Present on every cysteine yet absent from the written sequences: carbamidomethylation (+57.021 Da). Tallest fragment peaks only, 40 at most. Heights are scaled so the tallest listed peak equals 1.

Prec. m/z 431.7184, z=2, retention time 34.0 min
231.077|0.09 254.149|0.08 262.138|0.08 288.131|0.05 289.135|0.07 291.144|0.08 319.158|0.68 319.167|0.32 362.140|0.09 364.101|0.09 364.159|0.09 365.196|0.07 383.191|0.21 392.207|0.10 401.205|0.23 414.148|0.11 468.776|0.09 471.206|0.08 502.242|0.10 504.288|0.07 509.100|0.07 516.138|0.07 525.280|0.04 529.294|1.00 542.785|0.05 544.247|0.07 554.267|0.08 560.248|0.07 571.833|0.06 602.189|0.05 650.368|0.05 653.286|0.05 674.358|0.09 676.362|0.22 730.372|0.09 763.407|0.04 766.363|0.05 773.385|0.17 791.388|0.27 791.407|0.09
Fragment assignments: 529.294 -> y5; 319.158 -> y3; 791.388 -> y7; 676.362 -> y6; 383.191 -> PIGD internal; 262.138 -> y2
Proposed peptide: ADFPIGDK (99%)
Calculated monoisotopic mass: 861.4232 Da; Intensity explained: 45%; Bond coverage: 5 of 7; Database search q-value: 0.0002; Source protein: Fused isobutyryl-CoA mutase (icmF, A5FHG1); Position in protein: 143-150

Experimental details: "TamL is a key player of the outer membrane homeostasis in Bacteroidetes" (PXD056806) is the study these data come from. Sample species: Flavobacterium johnsoniae. Recorded for this sample: medium: CYE medium. Digestion was done with trypsin. Mass spectrometer: timsTOF Pro.